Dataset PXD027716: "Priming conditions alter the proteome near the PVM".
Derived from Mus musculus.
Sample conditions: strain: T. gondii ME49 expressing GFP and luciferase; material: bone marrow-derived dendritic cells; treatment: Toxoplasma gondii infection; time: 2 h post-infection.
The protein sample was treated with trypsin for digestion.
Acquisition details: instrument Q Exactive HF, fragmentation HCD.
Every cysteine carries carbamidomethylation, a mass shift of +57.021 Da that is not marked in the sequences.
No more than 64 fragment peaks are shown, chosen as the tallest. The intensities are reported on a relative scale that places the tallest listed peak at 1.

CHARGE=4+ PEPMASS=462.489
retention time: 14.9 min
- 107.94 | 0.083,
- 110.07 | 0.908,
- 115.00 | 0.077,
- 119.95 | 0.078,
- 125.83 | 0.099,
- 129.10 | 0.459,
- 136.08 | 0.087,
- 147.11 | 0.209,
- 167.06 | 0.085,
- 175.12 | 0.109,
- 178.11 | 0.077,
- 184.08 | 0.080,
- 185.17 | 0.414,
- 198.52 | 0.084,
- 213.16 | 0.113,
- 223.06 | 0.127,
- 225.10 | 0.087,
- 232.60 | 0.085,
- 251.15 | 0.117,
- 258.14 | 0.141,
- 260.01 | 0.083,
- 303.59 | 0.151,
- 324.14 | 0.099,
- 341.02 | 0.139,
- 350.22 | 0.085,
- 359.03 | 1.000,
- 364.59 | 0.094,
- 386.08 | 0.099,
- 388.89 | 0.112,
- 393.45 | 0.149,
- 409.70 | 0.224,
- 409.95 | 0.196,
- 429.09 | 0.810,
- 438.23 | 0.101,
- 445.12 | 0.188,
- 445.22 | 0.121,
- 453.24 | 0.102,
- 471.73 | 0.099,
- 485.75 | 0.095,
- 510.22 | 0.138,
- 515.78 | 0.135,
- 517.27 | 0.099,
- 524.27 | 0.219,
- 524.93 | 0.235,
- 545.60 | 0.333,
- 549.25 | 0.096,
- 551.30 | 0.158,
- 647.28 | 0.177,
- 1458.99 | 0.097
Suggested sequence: VLHQRPNANAVHSM[+15.9949]EK
Confidence: 90%
Runners-up: n/a
Modified residues: oxidation on M14
Formula: C77H127N27O24S
Monoisotopic mass: 1845.9268 Da
Bonds covered: 7 of 15
Protein: Histone deacetylase 4 (Hdac4, Q6NZM9)
Position in protein: 996-1011
Order taken from the database: V1-L2, Q4-N9, S13-E15
Ions assigned:
- 107.94 | 0.083 <unknown>,
- 110.07 | 0.908 <H immonium>,
- 115.00 | 0.077 <unknown>,
- 119.95 | 0.078 <unknown>,
- 125.83 | 0.099 <unknown>,
- 129.10 | 0.459 <y1-H2O>,
- 136.08 | 0.087 <unknown>,
- 147.11 | 0.209 <y1>,
- 167.06 | 0.085 <unknown>,
- 175.12 | 0.109 <unknown>,
- 178.11 | 0.077 <unknown>,
- 184.08 | 0.080 <unknown>,
- 185.17 | 0.414 <a2>,
- 198.52 | 0.084 <unknown>,
- 213.16 | 0.113 <b2>,
- 223.06 | 0.127 <unknown>,
- 225.10 | 0.087 <unknown>,
- 232.60 | 0.085 <unknown>,
- 251.15 | 0.117 <unknown>,
- 258.14 | 0.141 <y2-H2O>,
- 260.01 | 0.083 <unknown>,
- 303.59 | 0.151 <unknown>,
- 324.14 | 0.099 <y5²⁺>,
- 341.02 | 0.139 <unknown>,
- 350.22 | 0.085 <b3>,
- 359.03 | 1.000 <unknown>,
- 364.59 | 0.094 <unknown>,
- 386.08 | 0.099 <unknown>,
- 388.89 | 0.112 <unknown>,
- 393.45 | 0.149 <unknown>,
- 409.70 | 0.224 <unknown>,
- 409.95 | 0.196 <unknown>,
- 429.09 | 0.810 <unknown>,
- 438.23 | 0.101 <unknown>,
- 445.12 | 0.188 <unknown>,
- 445.22 | 0.121 <unknown>,
- 453.24 | 0.102 <unknown>,
- 471.73 | 0.099 <unknown>,
- 485.75 | 0.095 <unknown>,
- 510.22 | 0.138 <y4>,
- 515.78 | 0.135 <b9²⁺>,
- 517.27 | 0.099 <unknown>,
- 524.27 | 0.219 <unknown>,
- 524.93 | 0.235 <unknown>,
- 545.60 | 0.333 <y14³⁺>,
- 549.25 | 0.096 <unknown>,
- 551.30 | 0.158 <b10²⁺>,
- 647.28 | 0.177 <y5>,
- 1458.99 | 0.097 <unknown>